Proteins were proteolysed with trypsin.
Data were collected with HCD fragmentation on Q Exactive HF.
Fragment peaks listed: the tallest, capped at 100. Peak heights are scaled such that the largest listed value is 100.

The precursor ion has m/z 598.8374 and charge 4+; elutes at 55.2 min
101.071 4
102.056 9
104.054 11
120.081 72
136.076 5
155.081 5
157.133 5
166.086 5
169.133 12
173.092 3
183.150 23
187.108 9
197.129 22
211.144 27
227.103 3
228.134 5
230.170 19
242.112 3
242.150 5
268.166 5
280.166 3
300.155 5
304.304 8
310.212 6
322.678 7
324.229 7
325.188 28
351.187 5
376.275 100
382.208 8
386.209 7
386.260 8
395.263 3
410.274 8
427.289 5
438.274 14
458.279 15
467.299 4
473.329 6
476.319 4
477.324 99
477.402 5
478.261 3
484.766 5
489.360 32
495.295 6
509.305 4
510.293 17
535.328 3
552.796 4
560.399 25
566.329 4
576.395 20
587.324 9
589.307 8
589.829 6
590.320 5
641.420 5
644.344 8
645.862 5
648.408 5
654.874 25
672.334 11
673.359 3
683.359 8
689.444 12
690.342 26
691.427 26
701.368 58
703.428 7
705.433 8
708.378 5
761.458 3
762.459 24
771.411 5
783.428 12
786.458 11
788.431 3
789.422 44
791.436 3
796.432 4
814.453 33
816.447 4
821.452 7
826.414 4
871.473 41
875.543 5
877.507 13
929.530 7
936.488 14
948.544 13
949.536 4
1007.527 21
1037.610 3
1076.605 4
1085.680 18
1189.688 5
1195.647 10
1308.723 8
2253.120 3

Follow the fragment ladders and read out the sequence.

Precursor m/z 598.8374, charge 4+, neutral mass 2391.320 Da.

y ions in order from the C-terminus, measured from water plus a proton (19.018):
y1 376.275: +357.257 = K(+229.16)
y2 489.360: +113.085 = L/I
y3 560.399: +71.039 = A
y4 689.444: +129.045 = E
y6 877.507: +188.063 = a gap, perhaps G + M, or S + T
y7 948.544: +71.037 = A
y8 1076.605: +128.061 = Q
y9 1189.688: +113.083 = L/I
The last y ion falls 1202.64 short of MH+, which corresponds to a gap, left open

Starting from a proton (1.007), the b series reads from the N-terminus:
b(n) 589.307: +588.300 = a gap, left open
b(n) 690.342: +101.035 = T
b(n) 789.422: +99.080 = V
b(n) 936.488: +147.066 = F
b(n) 1007.527: +71.039 = A

Joining the ladders at b 1007.527 and y 1189.688: 196.12 = a gap, perhaps P + V

Reading, N- to C-terminus: <gap 588.300>TVFA<gap 196.12>LQA<gap 188.063>EALK[+229.1629] (unresolved stretches are given as masses). Leu and Ile weigh the same, so both are written L.

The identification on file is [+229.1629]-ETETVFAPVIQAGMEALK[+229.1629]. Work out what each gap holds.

[+229.1629]-ETE accounts for the 588.300 gap (calc. 588.296).
PV accounts for the 196.12 gap (calc. 196.121).
GM accounts for the 188.063 gap (calc. 188.062).
Calculated mass 2391.313 Da; observed 2391.320 Da.

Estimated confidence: 99%
Labelled peaks: [(376.28, "y1"), (489.36, "y2"), (560.40, "y3"), (689.44, "y4"), (877.51, "y6"), (948.54, "y7"), (1076.61, "y8"), (1189.69, "y9"), (589.31, "b3"), (690.34, "b4"), (789.42, "b5"), (936.49, "b6"), (1007.53, "b7"), (672.33, "b4-H2O"), (771.41, "b5-H2O"), (268.17, "int(APV)"), (310.21, "int(PVI)"), (438.27, "int(PVIQ)"), (566.33, "int(PVIQAG)"), (101.07, "imm. Q"), (102.06, "imm. E"), (104.05, "imm. M"), (120.08, "imm. F"), (230.17, "whole tag")]